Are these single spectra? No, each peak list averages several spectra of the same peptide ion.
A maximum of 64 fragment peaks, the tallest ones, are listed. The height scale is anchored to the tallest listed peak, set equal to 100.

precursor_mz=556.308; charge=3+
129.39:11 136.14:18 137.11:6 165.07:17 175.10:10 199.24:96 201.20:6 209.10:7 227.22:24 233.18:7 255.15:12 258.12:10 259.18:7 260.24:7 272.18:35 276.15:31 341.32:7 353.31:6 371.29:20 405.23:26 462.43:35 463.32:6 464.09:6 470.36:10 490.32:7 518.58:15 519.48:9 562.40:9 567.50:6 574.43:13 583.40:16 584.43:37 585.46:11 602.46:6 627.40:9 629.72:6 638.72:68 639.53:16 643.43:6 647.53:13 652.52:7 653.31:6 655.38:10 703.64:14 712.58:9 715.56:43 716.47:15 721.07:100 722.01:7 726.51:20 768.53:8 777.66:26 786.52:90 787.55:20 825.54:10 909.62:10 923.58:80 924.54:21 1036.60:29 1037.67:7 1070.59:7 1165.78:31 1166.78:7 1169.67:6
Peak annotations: 175.10 (y1); 272.18 (y2); 371.29 (y3); 470.36 (y4); 584.43 (y5); 715.56 (y6); 786.52 (y7); 923.58 (y8); 462.43 (y8^2+); 1036.60 (y9); 1165.78 (y10); 583.40 (y10^2+); 647.53 (y11^2+); 721.07 (y12^2+); 777.66 (y13^2+); 227.22 (b2); 255.15 (y2-17); 353.31 (y3-18); 574.43 (y10-18^2+); 726.51 (b6-18); 199.24 (a2); 585.46 (y5 isotope); 716.47 (y6 isotope); 787.55 (y7 isotope); 924.54 (y8 isotope); 1037.67 (y9 isotope); 1166.78 (y10 isotope)
Possible peptides: {"LLFQELHAMNVVPR": "99%"}
Modified residues: none; Chemical formula: C76H123N21O19S; Calculated mass: 1665.9025 Da; Intensity explained: 66%; Bonds covered: 13 of 13; Order taken from the database: none

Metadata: The origin of the sample is Zea mays. The data were collected using HCD fragmentation. Fragment m/z values are accurate only to about 0.5.